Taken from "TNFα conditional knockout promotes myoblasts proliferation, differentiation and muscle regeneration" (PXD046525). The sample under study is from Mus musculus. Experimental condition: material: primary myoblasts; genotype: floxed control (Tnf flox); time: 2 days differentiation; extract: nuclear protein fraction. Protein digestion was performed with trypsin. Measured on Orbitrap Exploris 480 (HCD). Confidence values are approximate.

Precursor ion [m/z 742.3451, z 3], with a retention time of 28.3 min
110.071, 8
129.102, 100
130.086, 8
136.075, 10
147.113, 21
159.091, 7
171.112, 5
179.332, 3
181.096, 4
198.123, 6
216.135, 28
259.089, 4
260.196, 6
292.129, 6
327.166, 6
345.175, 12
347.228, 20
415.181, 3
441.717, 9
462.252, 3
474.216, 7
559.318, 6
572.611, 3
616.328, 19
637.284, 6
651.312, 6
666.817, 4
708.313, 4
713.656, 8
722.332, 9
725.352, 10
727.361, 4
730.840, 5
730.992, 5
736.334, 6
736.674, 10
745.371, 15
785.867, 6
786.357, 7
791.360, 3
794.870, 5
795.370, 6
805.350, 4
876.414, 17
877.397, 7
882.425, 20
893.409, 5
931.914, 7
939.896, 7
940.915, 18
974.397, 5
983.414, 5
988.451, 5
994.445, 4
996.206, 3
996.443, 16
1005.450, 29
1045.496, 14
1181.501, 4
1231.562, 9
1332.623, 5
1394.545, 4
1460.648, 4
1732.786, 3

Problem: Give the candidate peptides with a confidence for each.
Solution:
#1 SKEEYQQTWYHEGPN[+0.9840]SLK	0.99

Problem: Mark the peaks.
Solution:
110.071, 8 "H immonium"
129.102, 100 "y1-H2O"
130.086, 8 "y1-NH3"
136.075, 10 "Y immonium"
147.113, 21 "y1"
159.091, 7 "W immonium"
171.112, 5 "?"
179.332, 3 "?"
181.096, 4 "?"
198.123, 6 "b2-H2O"
216.135, 28 "b2"
259.089, 4 "EE internal"
260.196, 6 "y2"
292.129, 6 "YQ internal"
327.166, 6 "b3-H2O"
345.175, 12 "b3"
347.228, 20 "y3"
415.181, 3 "?"
441.717, 9 "y8^2"
462.252, 3 "y4"
474.216, 7 "b4"
559.318, 6 "y5"
572.611, 3 "?"
616.328, 19 "y6"
637.284, 6 "b5"
651.312, 6 "?"
666.817, 4 "y11^2"
708.313, 4 "?"
713.656, 8 "?"
722.332, 9 "y12-NH3^2"
725.352, 10 "?"
727.361, 4 "y7-H2O"
730.840, 5 "y12^2"
730.992, 5 "?"
736.334, 6 "precursor-H2O^3"
736.674, 10 "precursor-NH3^3"
745.371, 15 "y7"
785.867, 6 "y13-H2O^2"
786.357, 7 "y13-NH3^2"
791.360, 3 "?"
794.870, 5 "y13^2"
795.370, 6 "y13^2 13C"
805.350, 4 "b12^2"
876.414, 17 "y14^2"
877.397, 7 "?"
882.425, 20 "y8"
893.409, 5 "b7"
931.914, 7 "y15-H2O^2"
939.896, 7 "b15^2"
940.915, 18 "y15^2"
974.397, 5 "b16-H2O^2"
983.414, 5 "b16^2"
988.451, 5 "?"
994.445, 4 "b8"
996.206, 3 "?"
996.443, 16 "y16-H2O^2"
1005.450, 29 "y16^2"
1045.496, 14 "y9"
1181.501, 4 "?"
1231.562, 9 "y10"
1332.623, 5 "y11"
1394.545, 4 "?"
1460.648, 4 "?"
1732.786, 3 "?"